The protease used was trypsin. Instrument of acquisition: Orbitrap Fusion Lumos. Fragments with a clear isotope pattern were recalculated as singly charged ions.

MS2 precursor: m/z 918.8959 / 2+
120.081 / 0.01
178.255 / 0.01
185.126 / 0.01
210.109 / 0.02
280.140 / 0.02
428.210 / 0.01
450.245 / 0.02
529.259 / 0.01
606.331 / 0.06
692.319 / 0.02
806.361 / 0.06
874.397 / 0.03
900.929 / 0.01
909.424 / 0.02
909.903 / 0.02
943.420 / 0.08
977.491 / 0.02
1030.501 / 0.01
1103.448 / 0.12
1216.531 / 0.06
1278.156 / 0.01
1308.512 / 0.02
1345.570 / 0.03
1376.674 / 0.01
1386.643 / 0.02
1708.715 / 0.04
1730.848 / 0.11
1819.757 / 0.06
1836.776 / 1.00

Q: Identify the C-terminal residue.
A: The residue is arginine (R).

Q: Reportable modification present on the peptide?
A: Yes, modified as follows: carbamidomethylation on C8 and a heavy SILAC label on R15.

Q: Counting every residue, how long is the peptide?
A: 15 residues long.

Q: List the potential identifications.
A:
- GASFEELC(cam)HNYTQDR(+10) (confident)

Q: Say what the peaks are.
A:
- 185.126: y1
- 428.210: y3
- 529.259: y4
- 692.319: y5
- 806.361: y6
- 943.420: y7
- 1103.448: y8
- 1216.531: y9
- 1345.570: y10
- 1708.715: y13
- 1308.512: b11
- 1836.776: precursor
- 120.081: imm F

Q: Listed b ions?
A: b11.